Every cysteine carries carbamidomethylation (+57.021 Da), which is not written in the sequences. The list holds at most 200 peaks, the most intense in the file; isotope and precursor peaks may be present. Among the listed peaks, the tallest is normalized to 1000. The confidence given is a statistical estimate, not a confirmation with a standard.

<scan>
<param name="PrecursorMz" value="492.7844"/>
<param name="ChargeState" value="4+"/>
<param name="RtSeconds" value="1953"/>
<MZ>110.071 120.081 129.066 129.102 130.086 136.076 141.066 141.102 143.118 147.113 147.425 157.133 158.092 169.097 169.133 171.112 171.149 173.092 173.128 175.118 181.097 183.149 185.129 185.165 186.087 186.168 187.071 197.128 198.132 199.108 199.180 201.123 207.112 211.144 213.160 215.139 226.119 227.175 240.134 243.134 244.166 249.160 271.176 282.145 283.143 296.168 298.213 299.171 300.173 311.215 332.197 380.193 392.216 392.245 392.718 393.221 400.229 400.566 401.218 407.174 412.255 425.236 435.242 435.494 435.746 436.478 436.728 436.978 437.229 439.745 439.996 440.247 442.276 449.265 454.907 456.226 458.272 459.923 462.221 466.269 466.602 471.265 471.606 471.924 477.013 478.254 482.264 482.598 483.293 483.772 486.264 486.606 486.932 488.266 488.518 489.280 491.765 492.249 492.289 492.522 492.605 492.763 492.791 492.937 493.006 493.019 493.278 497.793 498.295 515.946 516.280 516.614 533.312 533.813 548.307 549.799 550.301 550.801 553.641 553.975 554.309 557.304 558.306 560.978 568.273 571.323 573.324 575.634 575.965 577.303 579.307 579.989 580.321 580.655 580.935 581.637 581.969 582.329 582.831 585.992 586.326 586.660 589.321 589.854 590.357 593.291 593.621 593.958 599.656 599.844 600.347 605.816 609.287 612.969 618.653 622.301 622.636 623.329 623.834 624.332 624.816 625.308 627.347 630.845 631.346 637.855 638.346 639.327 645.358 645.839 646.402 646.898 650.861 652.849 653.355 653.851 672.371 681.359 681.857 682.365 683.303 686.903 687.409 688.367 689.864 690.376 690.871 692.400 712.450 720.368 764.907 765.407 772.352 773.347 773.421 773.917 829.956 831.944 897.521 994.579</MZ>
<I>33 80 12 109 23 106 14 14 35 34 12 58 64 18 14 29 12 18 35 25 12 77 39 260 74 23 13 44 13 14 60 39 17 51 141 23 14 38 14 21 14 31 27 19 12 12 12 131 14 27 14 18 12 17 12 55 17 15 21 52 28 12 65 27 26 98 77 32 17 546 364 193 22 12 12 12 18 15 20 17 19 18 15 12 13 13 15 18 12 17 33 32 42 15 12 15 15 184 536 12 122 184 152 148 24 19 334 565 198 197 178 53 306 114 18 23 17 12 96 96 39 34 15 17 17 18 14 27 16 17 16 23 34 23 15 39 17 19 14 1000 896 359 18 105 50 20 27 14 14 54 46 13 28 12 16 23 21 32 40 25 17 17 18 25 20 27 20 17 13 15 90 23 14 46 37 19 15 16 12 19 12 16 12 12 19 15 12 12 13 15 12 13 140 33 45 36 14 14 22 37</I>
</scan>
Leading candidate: VIPLTTFTPRQQARPSR
Estimated confidence: probable
PTMs: none | Error: +1.0 ppm | Explained intensity: 40% | Backbone bonds with an ion: 7 of 16 | Measured neutral mass: 1967.108 Da
Explained peaks: 175.118 y1, 548.307 y9(2+), 672.371 y11(2+), 482.264 y12(3+), 773.421 y13(2+), 515.946 y13(3+), 829.956 y14(2+), 553.641 y14(3+), 585.992 y15(3+), 439.745 y15(4+), 213.160 b2, 158.092 y1-NH3, 764.907 y13-NH3(2+), 185.165 a2, 120.081 imm F, 186.168 a2+i, 439.996 y15(4+)+i, 440.247 y15(4+)+2i, 482.598 y12(3+)+i, 516.280 y13(3+)+i, 516.614 y13(3+)+2i, 553.975 y14(3+)+i, 554.309 y14(3+)+2i, 586.326 y15(3+)+i, 586.660 y15(3+)+2i, 765.407 y13-NH3(2+)+i, 773.917 y13(2+)+i

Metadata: Method used for fragmentation: HCD. These are synthetic peptides, not a digest.